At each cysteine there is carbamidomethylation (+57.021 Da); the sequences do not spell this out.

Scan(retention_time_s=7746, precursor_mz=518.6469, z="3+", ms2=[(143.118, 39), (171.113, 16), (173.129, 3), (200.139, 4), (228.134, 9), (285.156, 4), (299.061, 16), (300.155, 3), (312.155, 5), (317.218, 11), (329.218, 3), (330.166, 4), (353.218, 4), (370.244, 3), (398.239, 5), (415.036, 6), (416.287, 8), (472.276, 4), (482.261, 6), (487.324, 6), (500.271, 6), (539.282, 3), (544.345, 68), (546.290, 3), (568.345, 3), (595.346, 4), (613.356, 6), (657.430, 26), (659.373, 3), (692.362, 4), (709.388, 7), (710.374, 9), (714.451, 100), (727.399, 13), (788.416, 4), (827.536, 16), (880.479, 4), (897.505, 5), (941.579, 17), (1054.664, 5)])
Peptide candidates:
1. GLESLLNIGLGAVGLK - high, 99%
Elemental formula: C70H124N18O21; Theoretical neutral mass: 1552.9188 Da; Precursor error: +0.0 ppm; Share of listed intensity explained: 89%; Cleavages seen: 11 of 15; Source protein: Condensin complex subunit 1 (YCS4, Q06156); Order not fixed by the main ion series: G1-L2, S4-L5, G14-K16
Ion assignments:
143.118	a2
171.113	b2
200.139	int LN-CO
228.134	int LN
285.156	int NIG
300.155	b3
312.155	int LES-H2O
317.218	y3
329.218	y7(2+)
330.166	int LES
398.239	int LNIG
416.287	y4
472.276	a5
482.261	b5-H2O
487.324	y5
500.271	b5
544.345	y6
595.346	b6-H2O
613.356	b6
657.430	y7
709.388	b7-H2O
710.374	b7-NH3
714.451	y8
727.399	b7
827.536	y9
880.479	b9-NH3
897.505	b9
941.579	y10
1054.664	y11

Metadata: Species: Saccharomyces cerevisiae. The sample: material: recombinant full-length Sgo1 with condensin holo-complex; treatment: BS3 crosslinking; extract: gel band, GluC then trypsin digest. The protein sample was treated with trypsin for digestion. The mass spectrometer was Orbitrap Fusion Lumos.